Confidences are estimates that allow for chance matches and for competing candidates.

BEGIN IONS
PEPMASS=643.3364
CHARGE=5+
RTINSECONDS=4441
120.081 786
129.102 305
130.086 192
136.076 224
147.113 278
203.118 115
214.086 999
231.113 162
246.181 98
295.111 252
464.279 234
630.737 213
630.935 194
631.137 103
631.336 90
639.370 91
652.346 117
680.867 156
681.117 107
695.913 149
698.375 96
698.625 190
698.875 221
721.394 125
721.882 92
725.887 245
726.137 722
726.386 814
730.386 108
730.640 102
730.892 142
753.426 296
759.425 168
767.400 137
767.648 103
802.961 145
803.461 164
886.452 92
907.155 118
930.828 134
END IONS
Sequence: FM(+15.99)QASEDLLKEHYVDLKDRPFFAGLVK
How sure: fairly high, 90%
Other candidates: none found
Calculated mass: 3211.6376 Da; Share of listed intensity explained: 41%; Protein match: Nucleoside diphosphate kinase A (NME1, P15531); Residues: 40-66; Protein's organism: Homo sapiens; Precursor neutral mass: 3211.646 Da; Stretches of unproven order: F1-M2, S5-L9, K10-Y13, K17-L25
Fragment assignments:
| m/z | ion |
|---|---|
| 120.081 | immonium F |
| 129.102 | y1-H2O |
| 753.426 | y13²⁺ |
| 147.113 | y1 |
| 295.111 | b2 |
| 464.279 | y12³⁺ |
| 136.076 | immonium Y |
| 130.086 | y1-NH3 |
| 803.461 | y14²⁺ 13C |
| 231.113 | b2-CH4SO |
| 695.913 | y12²⁺ |
| 802.961 | y14²⁺ |
| 930.828 | y24³⁺ |
| 721.394 | y18³⁺ |
| 907.155 | y23³⁺ |
| 246.181 | y2 |
| 639.370 | y11²⁺ |

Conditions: The sample analysed here came from Homo sapiens. Sample conditions: extract: whole proteome; method: triplex SILAC (light/medium/heavy), basic reversed-phase fractionation, Q Exactive; silac mix: light lenalidomide 1 uM, medium lenalidomide 10 uM, heavy DMSO; fraction: 04. Proteins were digested with trypsin. The method of fragmentation was HCD.